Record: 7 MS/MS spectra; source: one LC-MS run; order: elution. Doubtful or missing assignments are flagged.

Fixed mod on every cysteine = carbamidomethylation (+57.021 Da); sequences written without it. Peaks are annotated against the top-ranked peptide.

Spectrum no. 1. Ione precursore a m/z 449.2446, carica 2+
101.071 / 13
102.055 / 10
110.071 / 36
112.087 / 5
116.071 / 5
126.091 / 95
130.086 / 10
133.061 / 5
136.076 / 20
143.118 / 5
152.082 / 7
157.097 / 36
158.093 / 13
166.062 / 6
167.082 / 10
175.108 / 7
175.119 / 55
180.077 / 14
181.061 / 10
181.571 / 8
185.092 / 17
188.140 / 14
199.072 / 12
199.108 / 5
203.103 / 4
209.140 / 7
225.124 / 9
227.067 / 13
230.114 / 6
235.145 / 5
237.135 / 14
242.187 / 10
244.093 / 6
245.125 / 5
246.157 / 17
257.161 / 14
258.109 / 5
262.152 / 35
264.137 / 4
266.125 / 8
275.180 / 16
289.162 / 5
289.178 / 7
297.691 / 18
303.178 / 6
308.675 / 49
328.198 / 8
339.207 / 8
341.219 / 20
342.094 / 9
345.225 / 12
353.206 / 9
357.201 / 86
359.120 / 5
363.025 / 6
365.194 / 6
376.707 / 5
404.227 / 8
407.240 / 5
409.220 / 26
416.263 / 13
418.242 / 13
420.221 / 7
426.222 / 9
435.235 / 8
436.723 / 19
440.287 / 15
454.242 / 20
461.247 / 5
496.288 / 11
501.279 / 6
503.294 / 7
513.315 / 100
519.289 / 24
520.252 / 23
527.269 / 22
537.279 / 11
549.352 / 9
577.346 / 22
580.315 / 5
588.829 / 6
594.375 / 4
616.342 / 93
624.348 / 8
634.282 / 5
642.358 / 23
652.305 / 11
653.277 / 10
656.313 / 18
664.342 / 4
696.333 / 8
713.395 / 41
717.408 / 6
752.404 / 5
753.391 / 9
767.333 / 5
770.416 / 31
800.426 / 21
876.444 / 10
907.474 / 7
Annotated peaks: 175.119: y1; 418.242: y4; 519.289: y5; 616.342: y6; 308.675: y6^2+; 713.395: y7; 357.201: y7^2+; 800.426: y8; 185.092: b2; 158.093: y1-NH3; 501.279: y5-H2O; 167.082: b2-H2O; 264.137: b3-H2O; 157.097: a2; 112.087: imm R-NH3
Candidate: PSPPTAATR (99%)
Backbone bonds with an ion: 6 of 8
From protein: Myosin-5 (MYO5, Q04439)
Protein's organism: Saccharomyces cerevisiae

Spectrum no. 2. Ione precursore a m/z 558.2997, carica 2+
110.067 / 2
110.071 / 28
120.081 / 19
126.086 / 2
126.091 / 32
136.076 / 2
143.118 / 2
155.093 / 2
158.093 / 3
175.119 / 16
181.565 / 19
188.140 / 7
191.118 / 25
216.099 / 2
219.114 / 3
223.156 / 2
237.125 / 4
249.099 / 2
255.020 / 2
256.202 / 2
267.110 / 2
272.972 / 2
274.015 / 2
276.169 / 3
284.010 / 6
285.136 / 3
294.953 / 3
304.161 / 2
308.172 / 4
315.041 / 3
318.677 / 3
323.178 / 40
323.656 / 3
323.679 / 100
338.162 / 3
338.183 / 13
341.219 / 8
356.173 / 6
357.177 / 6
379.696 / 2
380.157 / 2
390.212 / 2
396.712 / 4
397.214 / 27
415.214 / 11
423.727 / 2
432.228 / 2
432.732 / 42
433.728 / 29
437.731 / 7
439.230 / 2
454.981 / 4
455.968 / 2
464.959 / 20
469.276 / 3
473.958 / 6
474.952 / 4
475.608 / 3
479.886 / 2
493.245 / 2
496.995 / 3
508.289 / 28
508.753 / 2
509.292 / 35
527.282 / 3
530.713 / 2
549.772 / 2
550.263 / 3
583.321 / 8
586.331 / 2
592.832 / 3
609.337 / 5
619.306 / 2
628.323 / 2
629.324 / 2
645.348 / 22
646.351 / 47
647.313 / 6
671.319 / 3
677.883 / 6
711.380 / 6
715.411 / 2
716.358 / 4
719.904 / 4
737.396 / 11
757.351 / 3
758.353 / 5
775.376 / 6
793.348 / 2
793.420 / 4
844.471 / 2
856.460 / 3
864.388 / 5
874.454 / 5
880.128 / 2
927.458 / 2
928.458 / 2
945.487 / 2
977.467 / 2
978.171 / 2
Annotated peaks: 175.119: y1; 304.161: y2; 550.263: y4; 647.313: y5; 775.376: y6; 945.487: y7; 341.219: b2; 469.276: b3; 158.093: y1-NH3; 583.321: y5-CH4SO; 711.380: y6-CH4SO; 758.353: y6-NH3; 927.458: y7-H2O; 928.458: y7-NH3; 143.118: a1; 126.091: imm K(ac)-NH3
Candidate: K(ac)K(ac)QPVM(ox)ER (40%)

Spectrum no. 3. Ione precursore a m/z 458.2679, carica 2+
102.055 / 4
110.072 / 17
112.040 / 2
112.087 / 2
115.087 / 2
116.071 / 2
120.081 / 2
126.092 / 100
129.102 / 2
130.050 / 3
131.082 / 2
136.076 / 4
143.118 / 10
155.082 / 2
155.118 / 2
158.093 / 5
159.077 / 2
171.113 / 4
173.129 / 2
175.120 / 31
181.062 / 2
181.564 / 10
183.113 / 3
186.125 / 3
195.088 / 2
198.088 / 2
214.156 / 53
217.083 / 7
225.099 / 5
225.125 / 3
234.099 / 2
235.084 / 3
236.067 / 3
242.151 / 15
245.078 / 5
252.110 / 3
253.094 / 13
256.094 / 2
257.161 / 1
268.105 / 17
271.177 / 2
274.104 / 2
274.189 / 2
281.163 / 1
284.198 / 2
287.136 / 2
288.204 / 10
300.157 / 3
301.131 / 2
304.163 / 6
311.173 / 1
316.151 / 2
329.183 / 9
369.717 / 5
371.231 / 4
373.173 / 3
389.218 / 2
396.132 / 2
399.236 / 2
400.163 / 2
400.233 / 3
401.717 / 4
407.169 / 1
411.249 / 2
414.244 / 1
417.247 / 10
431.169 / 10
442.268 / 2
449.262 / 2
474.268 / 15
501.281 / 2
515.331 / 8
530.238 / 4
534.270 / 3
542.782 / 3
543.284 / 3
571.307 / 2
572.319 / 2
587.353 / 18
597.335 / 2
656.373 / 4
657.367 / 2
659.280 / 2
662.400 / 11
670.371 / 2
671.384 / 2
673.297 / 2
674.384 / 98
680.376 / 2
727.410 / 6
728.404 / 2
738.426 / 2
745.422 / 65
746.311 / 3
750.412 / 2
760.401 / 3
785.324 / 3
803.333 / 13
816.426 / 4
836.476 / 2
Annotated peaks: 175.120: y1; 304.163: y2; 474.268: y3; 587.353: y4; 674.384: y5; 745.422: y6; 242.151: b2; 329.183: b3; 442.268: b4; 158.093: y1-NH3; 287.136: y2-NH3; 656.373: y5-H2O; 727.410: y6-H2O; 225.125: b2-NH3; 311.173: b3-H2O; 143.118: a1; 214.156: a2; 449.262: precursor-H2O^2+; 131.082: int AS-CO; 159.077: int AS; 284.198: int LK(ac); 300.157: int K(ac)E; 371.231: int SLK(ac); 102.055: imm E; 112.087: imm R-NH3; 126.092: imm K(ac)-NH3
Candidate: K(ac)ASLK(ac)ER (90%)
Backbone bonds with an ion: 6 of 6
From protein: Ubiquitin carboxyl-terminal hydrolase 10 (UBP10, P53874)
Protein's organism: Saccharomyces cerevisiae

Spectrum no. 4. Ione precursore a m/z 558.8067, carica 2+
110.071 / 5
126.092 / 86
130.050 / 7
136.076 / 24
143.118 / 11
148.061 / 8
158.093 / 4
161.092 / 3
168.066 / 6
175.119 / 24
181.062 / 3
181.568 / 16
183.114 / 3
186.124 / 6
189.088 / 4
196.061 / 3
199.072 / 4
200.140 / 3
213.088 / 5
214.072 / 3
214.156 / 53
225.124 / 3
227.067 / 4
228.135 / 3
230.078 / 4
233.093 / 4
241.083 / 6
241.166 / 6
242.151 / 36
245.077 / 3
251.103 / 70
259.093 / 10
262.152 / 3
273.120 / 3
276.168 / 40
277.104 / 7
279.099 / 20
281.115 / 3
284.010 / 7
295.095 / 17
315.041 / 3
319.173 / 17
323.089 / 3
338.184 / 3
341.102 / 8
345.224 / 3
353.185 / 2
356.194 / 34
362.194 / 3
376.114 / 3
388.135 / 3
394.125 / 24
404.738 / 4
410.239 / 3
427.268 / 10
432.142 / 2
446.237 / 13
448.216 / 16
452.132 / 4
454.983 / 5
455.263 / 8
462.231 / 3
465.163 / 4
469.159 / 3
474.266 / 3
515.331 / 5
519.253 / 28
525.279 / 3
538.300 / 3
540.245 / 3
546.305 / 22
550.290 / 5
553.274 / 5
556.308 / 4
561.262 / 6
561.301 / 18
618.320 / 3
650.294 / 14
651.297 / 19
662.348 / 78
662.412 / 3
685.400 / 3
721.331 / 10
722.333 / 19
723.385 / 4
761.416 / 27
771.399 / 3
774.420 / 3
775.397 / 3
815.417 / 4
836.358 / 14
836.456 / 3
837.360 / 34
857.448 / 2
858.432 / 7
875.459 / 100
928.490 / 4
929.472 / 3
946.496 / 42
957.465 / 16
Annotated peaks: 175.119: y1; 262.152: y2; 319.173: y3; 448.216: y4; 561.301: y5; 662.348: y6; 761.416: y7; 875.459: y8; 946.496: y9; 242.151: b2; 356.194: b3; 455.263: b4; 556.308: b5; 158.093: y1-NH3; 857.448: y8-H2O; 858.432: y8-NH3; 928.490: y9-H2O; 929.472: y9-NH3; 225.124: b2-NH3; 338.184: b3-H2O; 538.300: b5-H2O; 143.118: a1; 214.156: a2; 427.268: a4; 550.290: precursor-NH3^2+; 126.092: imm K(ac)-NH3
Candidate: K(ac)ANVTIEGSR (99%)
Backbone bonds with an ion: 9 of 9
From protein: C-1-tetrahydrofolate synthase, cytoplasmic (ADE3, P07245)
Protein's organism: Saccharomyces cerevisiae

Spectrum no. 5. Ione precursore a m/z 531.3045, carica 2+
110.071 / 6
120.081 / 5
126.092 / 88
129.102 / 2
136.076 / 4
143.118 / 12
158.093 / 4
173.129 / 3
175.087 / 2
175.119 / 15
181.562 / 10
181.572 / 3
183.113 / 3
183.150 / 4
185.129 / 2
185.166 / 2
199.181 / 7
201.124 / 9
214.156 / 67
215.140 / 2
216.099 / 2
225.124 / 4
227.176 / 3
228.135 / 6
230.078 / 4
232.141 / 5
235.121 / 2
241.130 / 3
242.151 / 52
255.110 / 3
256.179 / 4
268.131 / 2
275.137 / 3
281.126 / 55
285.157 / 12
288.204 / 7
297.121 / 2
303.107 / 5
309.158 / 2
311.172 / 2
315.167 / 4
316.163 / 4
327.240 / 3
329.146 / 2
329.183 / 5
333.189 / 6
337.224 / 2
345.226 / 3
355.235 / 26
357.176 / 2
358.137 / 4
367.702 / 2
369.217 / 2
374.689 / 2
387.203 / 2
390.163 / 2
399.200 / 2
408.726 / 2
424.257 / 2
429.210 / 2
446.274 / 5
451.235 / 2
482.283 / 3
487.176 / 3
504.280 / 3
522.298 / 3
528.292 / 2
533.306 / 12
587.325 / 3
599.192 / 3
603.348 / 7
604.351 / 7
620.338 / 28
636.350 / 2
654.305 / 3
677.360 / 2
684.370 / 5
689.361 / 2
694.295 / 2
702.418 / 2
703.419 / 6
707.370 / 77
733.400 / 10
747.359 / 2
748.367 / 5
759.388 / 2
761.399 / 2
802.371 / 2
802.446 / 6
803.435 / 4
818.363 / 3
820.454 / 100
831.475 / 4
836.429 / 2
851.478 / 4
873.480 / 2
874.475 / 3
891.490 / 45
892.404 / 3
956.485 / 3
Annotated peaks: 175.119: y1; 232.141: y2; 333.189: y3; 446.274: y4; 533.306: y5; 620.338: y6; 707.370: y7; 820.454: y8; 891.490: y9; 242.151: b2; 355.235: b3; 158.093: y1-NH3; 316.163: y3-NH3; 689.361: y7-H2O; 802.446: y8-H2O; 803.435: y8-NH3; 873.480: y9-H2O; 225.124: b2-NH3; 337.224: b3-H2O; 424.257: b4-H2O; 143.118: a1; 214.156: a2; 327.240: a3; 522.298: precursor-H2O^2+; 173.129: int LS-CO; 183.113: int LS-H2O; 185.129: int AL; 201.124: int LS; 215.140: int IT; 126.092: imm K(ac)-NH3
Candidate: K(ac)ALSSSITGR (99%)
Backbone bonds with an ion: 9 of 9
From protein: Helicase SEN1 (SEN1, Q00416)
Protein's organism: Saccharomyces cerevisiae

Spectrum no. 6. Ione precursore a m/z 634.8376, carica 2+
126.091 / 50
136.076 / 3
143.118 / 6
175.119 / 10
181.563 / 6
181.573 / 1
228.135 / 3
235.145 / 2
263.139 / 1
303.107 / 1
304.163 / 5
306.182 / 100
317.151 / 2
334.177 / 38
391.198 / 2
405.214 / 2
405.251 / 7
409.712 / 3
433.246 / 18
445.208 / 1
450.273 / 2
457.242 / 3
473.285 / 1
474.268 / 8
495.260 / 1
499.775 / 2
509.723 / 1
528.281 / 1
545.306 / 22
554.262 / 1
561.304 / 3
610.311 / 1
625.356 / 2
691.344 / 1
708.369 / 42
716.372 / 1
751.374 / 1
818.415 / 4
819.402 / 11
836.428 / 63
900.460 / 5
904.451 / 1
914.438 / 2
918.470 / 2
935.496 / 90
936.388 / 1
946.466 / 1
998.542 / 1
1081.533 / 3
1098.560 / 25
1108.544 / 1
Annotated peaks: 175.119: y1; 304.163: y2; 474.268: y3; 545.306: y4; 708.369: y5; 836.428: y6; 935.496: y7; 1098.560: y8; 334.177: b2; 433.246: b3; 561.304: b4; 457.242: y3-NH3; 528.281: y4-NH3; 691.344: y5-NH3; 818.415: y6-H2O; 819.402: y6-NH3; 409.712: y6-H2O^2+; 918.470: y7-NH3; 1081.533: y8-NH3; 317.151: b2-NH3; 143.118: a1; 306.182: a2; 405.251: a3; 228.135: int VQ; 235.145: int YV-CO; 263.139: int YV; 391.198: int YVQ; 405.214: int YAK(ac); 554.262: int YVQY; 126.091: imm K(ac)-NH3; 136.076: imm Y
Candidate: K(ac)YVQYAK(ac)ER (90%)
Backbone bonds with an ion: 8 of 8
From protein: DNA replication licensing factor MCM3 (MCM3, P24279)
Protein's organism: Saccharomyces cerevisiae

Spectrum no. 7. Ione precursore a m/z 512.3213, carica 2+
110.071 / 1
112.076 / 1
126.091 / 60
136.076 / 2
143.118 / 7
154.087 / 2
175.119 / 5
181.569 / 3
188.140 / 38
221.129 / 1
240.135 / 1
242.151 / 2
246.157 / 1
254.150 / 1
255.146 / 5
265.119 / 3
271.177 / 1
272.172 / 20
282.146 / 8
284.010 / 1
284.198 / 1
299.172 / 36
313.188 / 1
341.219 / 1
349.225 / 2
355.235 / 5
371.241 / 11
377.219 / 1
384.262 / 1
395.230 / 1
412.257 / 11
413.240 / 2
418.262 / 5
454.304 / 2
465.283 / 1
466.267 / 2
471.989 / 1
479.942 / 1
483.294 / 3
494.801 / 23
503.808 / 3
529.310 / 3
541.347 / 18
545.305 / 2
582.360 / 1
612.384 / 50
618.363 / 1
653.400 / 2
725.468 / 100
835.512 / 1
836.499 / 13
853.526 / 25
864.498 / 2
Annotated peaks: 175.119: y1; 272.172: y2; 371.241: y3; 541.347: y4; 271.177: y4^2+; 612.384: y5; 725.468: y6; 853.526: y7; 299.172: b2; 412.257: b3; 483.294: b4; 242.151: b4^2+; 653.400: b5; 255.146: y2-NH3; 836.499: y7-NH3; 282.146: b2-NH3; 395.230: b3-NH3; 465.283: b4-H2O; 466.267: b4-NH3; 143.118: a1; 384.262: a3; 503.808: precursor-NH3^2+; 313.188: int QLA; 341.219: int AK(ac)V; 355.235: int LAK(ac); 454.304: int LAK(ac)V; 126.091: imm K(ac)-NH3
Candidate: K(ac)QLAK(ac)VPR (90%)
Backbone bonds with an ion: 7 of 7
From protein: 5'-3' exoribonuclease 1 (XRN1, P22147)
Protein's organism: Saccharomyces cerevisiae

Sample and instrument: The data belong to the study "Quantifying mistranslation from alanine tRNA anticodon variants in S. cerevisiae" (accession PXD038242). The sample is from Saccharomyces cerevisiae. Recorded for this sample: material: cells; medium: medium lacking leucine and uracil. Enzymatic digestion was performed using trypsin. Run on Orbitrap Eclipse, fragmented with HCD.